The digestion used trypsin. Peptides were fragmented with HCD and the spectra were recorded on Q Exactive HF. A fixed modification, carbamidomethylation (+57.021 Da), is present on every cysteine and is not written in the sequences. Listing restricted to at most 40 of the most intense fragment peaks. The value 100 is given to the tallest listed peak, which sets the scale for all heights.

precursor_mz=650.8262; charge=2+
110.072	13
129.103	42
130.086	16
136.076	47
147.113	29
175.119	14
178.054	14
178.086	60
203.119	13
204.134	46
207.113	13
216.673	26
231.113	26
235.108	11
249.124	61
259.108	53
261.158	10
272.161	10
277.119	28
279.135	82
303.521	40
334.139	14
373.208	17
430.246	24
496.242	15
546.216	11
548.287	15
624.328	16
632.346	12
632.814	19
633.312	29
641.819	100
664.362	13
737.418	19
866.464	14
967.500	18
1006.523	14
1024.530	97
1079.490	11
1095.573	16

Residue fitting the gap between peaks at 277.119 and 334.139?
A difference of 57.020 is observed; it matches glycine (G), residue mass 57.021.

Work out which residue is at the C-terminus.
That is lysine (K).

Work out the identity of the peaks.
147.113 (y1), 204.134 (y2), 496.242 (y4), 624.328 (y5), 737.418 (y6), 866.464 (y7), 967.500 (y8), 1024.530 (y9), 1095.573 (y10), 548.287 (y10++), 277.119 (b2), 334.139 (b3), 129.103 (y1-H2O), 130.086 (y1-NH3), 1006.523 (y9-H2O), 259.108 (b2-H2O), 546.216 (b5-H2O), 1079.490 (b9-H2O), 178.086 (a1), 249.124 (a2), 641.819 (precursor-H2O++), 136.076 (imm(Y))

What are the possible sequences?
1. [Acetyl]-YAGTEIKYEGK | 85%

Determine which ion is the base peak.
The peak at m/z 641.819 is assigned to precursor-H2O++, which represents the whole peptide after loss of water.